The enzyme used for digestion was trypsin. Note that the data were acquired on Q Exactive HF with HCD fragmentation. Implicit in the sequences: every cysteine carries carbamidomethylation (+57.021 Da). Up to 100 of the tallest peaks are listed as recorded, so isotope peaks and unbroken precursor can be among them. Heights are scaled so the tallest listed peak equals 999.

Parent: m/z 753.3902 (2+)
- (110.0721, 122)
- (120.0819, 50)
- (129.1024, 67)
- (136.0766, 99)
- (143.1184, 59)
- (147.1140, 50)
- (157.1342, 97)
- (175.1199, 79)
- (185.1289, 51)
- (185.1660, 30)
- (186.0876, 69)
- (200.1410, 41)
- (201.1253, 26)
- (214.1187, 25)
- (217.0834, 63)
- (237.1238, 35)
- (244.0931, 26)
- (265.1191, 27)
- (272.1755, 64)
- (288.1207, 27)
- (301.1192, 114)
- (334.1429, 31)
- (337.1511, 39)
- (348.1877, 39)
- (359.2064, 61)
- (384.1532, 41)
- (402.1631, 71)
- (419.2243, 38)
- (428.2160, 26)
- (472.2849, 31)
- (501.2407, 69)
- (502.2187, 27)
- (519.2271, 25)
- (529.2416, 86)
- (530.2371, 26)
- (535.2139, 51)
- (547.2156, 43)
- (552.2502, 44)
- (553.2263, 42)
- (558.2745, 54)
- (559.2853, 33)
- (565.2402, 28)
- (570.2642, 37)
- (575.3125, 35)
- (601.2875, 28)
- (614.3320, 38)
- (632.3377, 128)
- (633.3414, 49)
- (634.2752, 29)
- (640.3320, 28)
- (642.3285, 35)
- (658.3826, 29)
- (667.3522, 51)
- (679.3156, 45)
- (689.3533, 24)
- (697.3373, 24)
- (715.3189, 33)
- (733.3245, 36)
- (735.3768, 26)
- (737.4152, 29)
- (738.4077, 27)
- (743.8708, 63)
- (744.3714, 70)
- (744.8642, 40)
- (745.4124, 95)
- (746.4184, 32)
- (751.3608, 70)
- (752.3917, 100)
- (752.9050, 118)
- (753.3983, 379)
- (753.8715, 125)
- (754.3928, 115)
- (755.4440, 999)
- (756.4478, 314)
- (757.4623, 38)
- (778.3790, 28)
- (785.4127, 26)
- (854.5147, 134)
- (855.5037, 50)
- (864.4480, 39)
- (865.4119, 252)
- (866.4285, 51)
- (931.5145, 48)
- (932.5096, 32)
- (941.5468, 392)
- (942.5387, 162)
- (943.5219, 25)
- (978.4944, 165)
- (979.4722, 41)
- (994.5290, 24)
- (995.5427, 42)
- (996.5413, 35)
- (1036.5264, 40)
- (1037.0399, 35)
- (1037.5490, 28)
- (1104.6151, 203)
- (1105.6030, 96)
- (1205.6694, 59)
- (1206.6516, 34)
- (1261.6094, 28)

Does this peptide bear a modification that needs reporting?
None.

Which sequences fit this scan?
GGADTYSVPSVLSPR [0.99]

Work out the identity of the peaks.
immonium Y (136.0766) | y1 (175.1199) | b3 (186.0876) | int LS (201.1253) | int DT (217.0834) | int TY-CO (237.1238) | int GAD (244.0931) | int TY (265.1191) | y2 (272.1755) | int ADT (288.1207) | b4 (301.1192) | y3 (359.2064) | b5-H2O (384.1532) | b5 (402.1631) | y4 (472.2849) | b6-H2O (547.2156) | y6 (658.3826) | b8-H2O (733.3245) | y7-NH3 (738.4077) | precursor-H2O²⁺ (744.3714) | y7 (755.4440) | y7+i (756.4478) | y8 (854.5147) | y9 (941.5468) | y10 (1104.6151) | y11 (1205.6694)